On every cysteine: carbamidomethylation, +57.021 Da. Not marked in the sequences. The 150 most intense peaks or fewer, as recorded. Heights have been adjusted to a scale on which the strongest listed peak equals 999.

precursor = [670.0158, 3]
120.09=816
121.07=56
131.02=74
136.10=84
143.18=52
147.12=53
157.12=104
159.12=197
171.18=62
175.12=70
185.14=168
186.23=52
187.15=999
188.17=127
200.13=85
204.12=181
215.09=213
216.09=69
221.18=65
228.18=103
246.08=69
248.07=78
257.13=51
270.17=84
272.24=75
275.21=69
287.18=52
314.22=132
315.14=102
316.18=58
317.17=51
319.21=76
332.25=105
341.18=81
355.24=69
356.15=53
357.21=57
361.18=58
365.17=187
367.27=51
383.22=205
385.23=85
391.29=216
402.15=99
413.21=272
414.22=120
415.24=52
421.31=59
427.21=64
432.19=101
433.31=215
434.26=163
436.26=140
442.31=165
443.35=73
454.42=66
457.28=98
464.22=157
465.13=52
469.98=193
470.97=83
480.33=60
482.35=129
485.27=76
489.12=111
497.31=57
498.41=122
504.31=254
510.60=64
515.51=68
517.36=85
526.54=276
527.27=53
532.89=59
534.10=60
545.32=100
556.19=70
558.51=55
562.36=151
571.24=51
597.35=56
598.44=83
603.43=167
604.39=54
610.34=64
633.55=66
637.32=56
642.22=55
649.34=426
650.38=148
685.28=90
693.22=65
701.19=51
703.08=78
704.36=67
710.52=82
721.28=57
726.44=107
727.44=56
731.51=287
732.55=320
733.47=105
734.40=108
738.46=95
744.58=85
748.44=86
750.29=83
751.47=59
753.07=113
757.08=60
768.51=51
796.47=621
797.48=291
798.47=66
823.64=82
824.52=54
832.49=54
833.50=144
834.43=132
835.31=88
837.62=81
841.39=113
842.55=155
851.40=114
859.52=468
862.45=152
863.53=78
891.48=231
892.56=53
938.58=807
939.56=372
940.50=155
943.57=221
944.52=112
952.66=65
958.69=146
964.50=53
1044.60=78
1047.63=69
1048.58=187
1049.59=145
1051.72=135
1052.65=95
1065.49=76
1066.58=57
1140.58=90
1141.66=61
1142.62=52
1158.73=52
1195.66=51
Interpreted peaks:
| m/z | ion |
|---|---|
| 175.12 | y1 |
| 246.08 | y2 |
| 442.31 | y4 |
| 726.44 | y6 |
| 841.39 | y7 |
| 938.58 | y8 |
| 1051.72 | y9 |
| 732.55 | y13++ |
| 185.14 | b2 |
| 272.24 | b3 |
| 432.19 | b4 |
| 545.32 | b5 |
| 832.49 | b15++ |
| 228.18 | y2-H2O |
| 157.12 | a2 or y1-H2O |
| 526.54 | y9++ or y14+++ |
| 120.09 | immonium F |
| 727.44 | y6 iso1 |
| 939.56 | y8 iso1 |
| 1052.65 | y9 iso1 |
Top candidate: LASCLPTDVLPDFHPVAR
How sure: 0.99
Alternative assignments: -
Mods: only the fixed ones
Elemental formula: C90H142N24O26S
Precursor mass error: +0.4 ppm
Backbone bonds with an ion: 12 of 17
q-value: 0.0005
Protein match: Uncharacterized protein (TGME49_272155, S8GJ81)
Precursor neutral mass: 2007.026 Da

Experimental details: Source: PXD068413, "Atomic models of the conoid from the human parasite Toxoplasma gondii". The sample was sourced from Toxoplasma gondii. Digestion enzyme: trypsin. Which instrument? Orbitrap Eclipse. MS2 resolution: low (0.5 m/z tolerance).